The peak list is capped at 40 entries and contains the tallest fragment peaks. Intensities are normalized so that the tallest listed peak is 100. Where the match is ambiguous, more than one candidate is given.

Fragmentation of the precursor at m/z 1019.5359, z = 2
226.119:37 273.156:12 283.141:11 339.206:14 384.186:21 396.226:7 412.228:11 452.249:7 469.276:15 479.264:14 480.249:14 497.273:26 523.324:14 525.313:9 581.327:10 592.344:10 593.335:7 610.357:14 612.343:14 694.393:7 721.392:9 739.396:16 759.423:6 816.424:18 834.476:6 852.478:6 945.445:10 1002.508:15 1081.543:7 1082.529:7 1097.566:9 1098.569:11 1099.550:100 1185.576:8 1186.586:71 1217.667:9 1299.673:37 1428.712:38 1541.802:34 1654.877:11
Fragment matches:
mz,ion
412.228,y3
525.313,y4
612.343,y5
759.423,y6
816.424,y7
1002.508,y9
1099.550,y10
1186.586,y11
1299.673,y12
1428.712,y13
1541.802,y14
1654.877,y15
384.186,b4
497.273,b5
610.357,b6
739.396,b7
852.478,b8
1081.543,y10-H2O
1082.529,y10-NH3
479.264,b5-H2O
480.249,b5-NH3
592.344,b6-H2O
593.335,b6-NH3
721.392,b7-H2O
834.476,b8-H2O
469.276,a5
226.119,int. PQ
283.141,int. GPQ
339.206,int. PQL
396.226,int. GPQL
581.327,int. PQLLE
Top candidate: TGPQLLELSPGEGFSIQEK[+8.0142]
ID confidence: 99%
Modifications: a heavy SILAC label on K19
Molecular formula: C84[13C]6H144N20[15N]2O31
Bond coverage: 12 of 18
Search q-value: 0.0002
Protein match: Dystonin (DST, Q03001)
Measured neutral mass: 2037.057 Da

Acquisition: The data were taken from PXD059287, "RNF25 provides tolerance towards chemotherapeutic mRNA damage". This one is from Homo sapiens. Experimental condition: strain: HAP1; material: cells; dose: 5 µM; time: 4 hours; extract: diGly (ubiquitin remnant) peptide enrichment. Digest: trypsin. MS/MS on Q Exactive Plus, fragmentation by HCD.